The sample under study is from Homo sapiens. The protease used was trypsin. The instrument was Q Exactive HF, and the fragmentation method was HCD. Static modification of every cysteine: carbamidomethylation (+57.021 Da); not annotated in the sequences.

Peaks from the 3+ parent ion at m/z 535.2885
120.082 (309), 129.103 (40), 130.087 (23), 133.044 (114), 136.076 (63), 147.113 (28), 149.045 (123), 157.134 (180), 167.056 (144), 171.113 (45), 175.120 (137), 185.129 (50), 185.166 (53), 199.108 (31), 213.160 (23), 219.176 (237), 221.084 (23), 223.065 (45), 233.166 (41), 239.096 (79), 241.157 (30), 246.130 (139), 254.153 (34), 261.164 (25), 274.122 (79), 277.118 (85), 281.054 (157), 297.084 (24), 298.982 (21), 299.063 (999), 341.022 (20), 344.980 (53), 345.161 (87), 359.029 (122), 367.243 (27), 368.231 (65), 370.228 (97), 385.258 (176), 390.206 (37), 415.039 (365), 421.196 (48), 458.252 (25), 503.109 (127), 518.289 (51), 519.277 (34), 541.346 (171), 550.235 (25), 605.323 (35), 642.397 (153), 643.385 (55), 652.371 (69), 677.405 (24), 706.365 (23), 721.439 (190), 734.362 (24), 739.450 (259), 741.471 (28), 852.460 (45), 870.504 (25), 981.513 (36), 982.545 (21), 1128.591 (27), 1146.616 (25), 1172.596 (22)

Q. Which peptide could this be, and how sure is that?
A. ALCLFEMPTGVPLR 0.99

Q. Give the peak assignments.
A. 120.082 -> imm. F, 739.450 -> y7, 721.439 -> y7-18, 157.134 -> a2, 385.258 -> y3, 541.346 -> y5, 642.397 -> y6, 175.120 -> y1, 133.044 -> imm. C(cam), 370.228 -> y7^2+, 345.161 -> b3, 368.231 -> y3-17, 185.129 -> b2, 421.196 -> int(CLF), 390.206 -> int(LFE), 981.513 -> y9-18, 605.323 -> b5, 254.153 -> int(GVP), 1128.591 -> y10-18, 458.252 -> b4, 550.235 -> int(CLFE), 1146.616 -> y10, 870.504 -> y8, 734.362 -> b6, 706.365 -> a6

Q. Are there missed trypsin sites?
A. Count: 0.

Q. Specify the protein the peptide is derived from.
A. Diamine oxidase [copper-containing] (AOC1, P19801), residues 415 to 428.

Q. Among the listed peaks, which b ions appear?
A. b2, b3, b4, b5 and b6.

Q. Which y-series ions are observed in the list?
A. y1, y3, y5, y6, y7, y8 and y10.